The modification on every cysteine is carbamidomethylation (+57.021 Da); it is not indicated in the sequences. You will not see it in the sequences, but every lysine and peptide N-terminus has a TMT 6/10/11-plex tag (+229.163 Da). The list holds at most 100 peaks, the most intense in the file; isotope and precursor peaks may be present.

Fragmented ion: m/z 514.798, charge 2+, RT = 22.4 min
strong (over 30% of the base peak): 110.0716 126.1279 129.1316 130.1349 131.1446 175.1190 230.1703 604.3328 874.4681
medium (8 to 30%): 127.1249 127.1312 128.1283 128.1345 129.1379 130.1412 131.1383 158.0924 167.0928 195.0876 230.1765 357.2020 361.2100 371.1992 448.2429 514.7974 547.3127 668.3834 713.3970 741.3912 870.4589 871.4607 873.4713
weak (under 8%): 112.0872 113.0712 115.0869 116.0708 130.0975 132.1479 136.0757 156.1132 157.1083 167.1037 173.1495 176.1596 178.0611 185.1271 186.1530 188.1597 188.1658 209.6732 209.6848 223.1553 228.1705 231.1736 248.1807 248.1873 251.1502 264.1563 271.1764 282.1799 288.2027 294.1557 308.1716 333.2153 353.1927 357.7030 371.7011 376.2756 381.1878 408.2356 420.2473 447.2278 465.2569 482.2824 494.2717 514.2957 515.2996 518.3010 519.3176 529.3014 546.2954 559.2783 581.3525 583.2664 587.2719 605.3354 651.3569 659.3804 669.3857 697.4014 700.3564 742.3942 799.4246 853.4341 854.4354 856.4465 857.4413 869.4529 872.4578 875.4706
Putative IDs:
1) MSVGHLR - 99%
Backbone bonds with an ion: 6 of 6 | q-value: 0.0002 | Residues the ladder does not order: none
Assigned peaks: 126.1279: reporter, 110.0716: imm H, 131.1446: reporter, 604.3328: b4, 175.1190: y1, 230.1703: whole tag, 129.1316: reporter, 130.1349: reporter, 131.1383: reporter, 127.1249: reporter, 129.1379: reporter, 514.7974: prec^2, 127.1312: reporter, 128.1283: reporter, 128.1345: reporter, 130.1412: reporter, 448.2429: b2, 713.3970: a5, 547.3127: b3, 741.3912: b5, 195.0876: internal-GH, 668.3834: y6, 361.2100: b1, 158.0924: y1-17, 371.1992: b5^2, 167.0928: internal-GH-28, 519.3176: a3, 251.1502: internal-HL, 333.2153: a1, 605.3354: b4 M+1, 515.2996: prec^2 M+1, 308.1716: internal-GHL, 465.2569: y4-17, 271.1764: y2-17, 288.2027: y2, 112.0872: imm R-17, 408.2356: y3-17, 381.1878: internal-SVGH, 223.1553: internal-HL-28, 482.2824: y4, 420.2473: a2, 581.3525: y5, 294.1557: internal-VGH, 529.3014: b3-18, 651.3569: y6-17, 132.1479: reporter M+1, 231.1736: whole tag M+1, 157.1083: y1-18, 742.3942: b5 M+1, 371.7011: b5^2 M+1, 669.3857: y6 M+1

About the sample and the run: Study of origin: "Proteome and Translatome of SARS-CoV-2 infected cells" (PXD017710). Species of origin: Homo sapiens. Sample conditions: run type: fraction series; material: cells; fraction: 8. Digestion was done with trypsin. Fragmentation by HCD; spectra measured on Q Exactive HF.